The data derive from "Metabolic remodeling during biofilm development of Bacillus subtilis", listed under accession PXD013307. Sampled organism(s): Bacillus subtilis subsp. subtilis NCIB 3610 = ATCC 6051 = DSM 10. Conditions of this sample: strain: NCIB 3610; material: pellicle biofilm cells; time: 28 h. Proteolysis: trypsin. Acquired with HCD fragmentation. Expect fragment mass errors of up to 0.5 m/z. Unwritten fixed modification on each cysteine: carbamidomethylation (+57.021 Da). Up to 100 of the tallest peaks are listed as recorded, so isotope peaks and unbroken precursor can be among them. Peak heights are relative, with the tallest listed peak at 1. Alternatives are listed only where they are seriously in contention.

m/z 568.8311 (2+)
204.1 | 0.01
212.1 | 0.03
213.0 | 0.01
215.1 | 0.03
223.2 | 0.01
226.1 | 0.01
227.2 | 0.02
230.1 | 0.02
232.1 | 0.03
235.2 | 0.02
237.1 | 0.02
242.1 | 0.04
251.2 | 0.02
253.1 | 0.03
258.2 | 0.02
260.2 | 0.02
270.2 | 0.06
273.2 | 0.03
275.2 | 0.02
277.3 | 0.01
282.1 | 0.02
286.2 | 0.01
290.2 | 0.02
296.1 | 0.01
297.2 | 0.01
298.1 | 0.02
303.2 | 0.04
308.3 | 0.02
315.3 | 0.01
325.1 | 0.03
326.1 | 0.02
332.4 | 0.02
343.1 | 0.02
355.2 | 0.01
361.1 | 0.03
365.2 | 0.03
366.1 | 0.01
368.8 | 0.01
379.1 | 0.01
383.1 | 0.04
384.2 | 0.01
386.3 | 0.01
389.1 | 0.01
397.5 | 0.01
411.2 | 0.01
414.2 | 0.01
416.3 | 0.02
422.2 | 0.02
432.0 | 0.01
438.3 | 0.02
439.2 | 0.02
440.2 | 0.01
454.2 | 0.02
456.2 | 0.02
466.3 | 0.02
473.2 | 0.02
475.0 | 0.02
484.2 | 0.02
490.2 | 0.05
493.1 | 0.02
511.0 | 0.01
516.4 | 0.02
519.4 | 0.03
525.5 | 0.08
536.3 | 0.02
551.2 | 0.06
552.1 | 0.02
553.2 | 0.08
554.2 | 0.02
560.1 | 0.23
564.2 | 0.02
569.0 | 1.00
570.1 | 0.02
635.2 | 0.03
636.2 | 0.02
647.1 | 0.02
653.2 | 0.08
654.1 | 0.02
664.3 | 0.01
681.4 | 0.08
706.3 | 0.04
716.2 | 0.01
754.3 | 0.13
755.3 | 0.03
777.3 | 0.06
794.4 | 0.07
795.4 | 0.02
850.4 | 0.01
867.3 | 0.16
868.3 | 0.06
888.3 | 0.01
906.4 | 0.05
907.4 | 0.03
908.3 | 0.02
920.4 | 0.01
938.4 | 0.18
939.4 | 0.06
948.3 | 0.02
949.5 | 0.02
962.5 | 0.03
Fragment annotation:
303.2  y2 +QR
416.3  y3 +I
553.2  y4 +H
681.4  y5 +Q
794.4  y6 +L
230.1  b2 +QT
343.1  b3 +I
456.2  b4 +L
962.5  b8
664.3  y5-NH3
212.1  b2-H2O
325.1  b3-H2O
438.3  b4-H2O
560.1  prec-H2O^2+
554.2  y4 iso1
795.4  y6 iso1
First choice: QTILQHIQR, 99%
Formula: C49H85N17O14
Calculated mass: 1135.6462 Da
Bond coverage: 7 of 8
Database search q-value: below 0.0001
Order taken from the database: Q1-T2